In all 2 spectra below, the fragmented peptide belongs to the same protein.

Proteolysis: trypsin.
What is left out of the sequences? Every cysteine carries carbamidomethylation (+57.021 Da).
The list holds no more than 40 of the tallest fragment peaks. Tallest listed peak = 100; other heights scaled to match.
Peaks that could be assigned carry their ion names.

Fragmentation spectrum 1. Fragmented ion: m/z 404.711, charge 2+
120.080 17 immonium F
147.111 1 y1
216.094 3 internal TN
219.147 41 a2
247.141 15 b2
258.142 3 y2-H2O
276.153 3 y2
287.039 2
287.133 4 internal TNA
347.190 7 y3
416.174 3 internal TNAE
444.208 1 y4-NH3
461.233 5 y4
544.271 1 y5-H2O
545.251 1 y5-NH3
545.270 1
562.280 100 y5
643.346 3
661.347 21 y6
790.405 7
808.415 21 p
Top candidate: FVTNAEK
Confidence: 99%
Could also be: none close

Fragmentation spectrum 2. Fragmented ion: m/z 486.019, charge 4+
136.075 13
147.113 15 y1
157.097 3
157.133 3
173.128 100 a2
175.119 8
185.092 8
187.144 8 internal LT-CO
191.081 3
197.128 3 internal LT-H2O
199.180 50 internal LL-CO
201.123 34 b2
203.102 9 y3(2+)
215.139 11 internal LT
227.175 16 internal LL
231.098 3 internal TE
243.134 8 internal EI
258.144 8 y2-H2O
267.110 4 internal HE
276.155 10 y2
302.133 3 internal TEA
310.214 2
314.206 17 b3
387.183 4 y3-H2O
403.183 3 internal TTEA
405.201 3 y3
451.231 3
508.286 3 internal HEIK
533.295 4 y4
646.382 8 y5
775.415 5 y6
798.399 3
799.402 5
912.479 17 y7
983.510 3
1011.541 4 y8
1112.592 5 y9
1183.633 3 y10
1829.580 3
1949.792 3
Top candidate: SLLLTTEATVHEIKEEK
Confidence: 99%
Could also be: none close

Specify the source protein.
Chaperonin GroEL (groEL, P42383, Helicobacter pylori).

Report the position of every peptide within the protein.
FVTNAEK (203-209), SLLLTTEATVHEIKEEK (509-525).

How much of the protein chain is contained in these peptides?
Coverage = 24/546 residues = 4%.